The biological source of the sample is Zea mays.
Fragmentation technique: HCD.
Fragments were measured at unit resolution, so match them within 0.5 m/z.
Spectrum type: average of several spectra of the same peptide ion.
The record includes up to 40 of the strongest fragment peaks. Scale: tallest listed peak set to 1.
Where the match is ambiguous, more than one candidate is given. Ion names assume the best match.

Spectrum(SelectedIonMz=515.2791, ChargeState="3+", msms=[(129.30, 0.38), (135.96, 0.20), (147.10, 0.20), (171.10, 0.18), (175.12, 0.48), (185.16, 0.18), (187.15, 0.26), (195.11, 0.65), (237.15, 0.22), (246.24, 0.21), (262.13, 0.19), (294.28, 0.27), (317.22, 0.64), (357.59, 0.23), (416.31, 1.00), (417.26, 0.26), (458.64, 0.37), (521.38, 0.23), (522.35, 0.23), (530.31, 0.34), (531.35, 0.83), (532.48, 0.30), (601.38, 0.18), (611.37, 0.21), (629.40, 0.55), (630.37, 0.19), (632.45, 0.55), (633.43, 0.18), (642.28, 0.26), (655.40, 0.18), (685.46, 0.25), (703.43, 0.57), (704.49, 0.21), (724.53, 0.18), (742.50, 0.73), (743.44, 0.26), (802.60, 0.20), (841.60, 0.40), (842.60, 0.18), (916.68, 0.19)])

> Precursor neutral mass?
1542.815 Da [(m/z − 1.00728) × 3].

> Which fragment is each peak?
* 175.12 = y(1) +R
* 246.24 = y(2) +A
* 317.22 = y(3) +A
* 416.31 = y(4) +V
* 531.35 = y(5) +D
* 632.45 = y(6) +T
* 703.43 = y(7) +A
* 802.60 = y(8) +V
* 458.64 = y(9)(2+) +L
* 530.31 = b(5)
* 629.40 = b(6) +V
* 742.50 = b(7) +L
* 841.60 = b(8) +V
* 611.37 = b(6)-H2O
* 601.38 = a(6)
* 685.46 = b(14)(2+) or y(7)-H2O
* 417.26 = y(4)+i
* 532.48 = y(5)+i
* 630.37 = b(6)+i
* 633.43 = y(6)+i
* 704.49 = y(7)+i
* 743.44 = b(7)+i
* 842.60 = b(8)+i

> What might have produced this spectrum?
SGTFHVLVATDVAAR
Confidence: very high, 99%
Could also be: none found

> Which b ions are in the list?
b5, b6, b7 and b8.

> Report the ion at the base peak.
The annotation at m/z 416.31 is y(4), which stands for the last 4 residues (VAAR), charge 1+.

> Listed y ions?
y1, y2, y3, y4, y5, y6, y7, y8 and y9.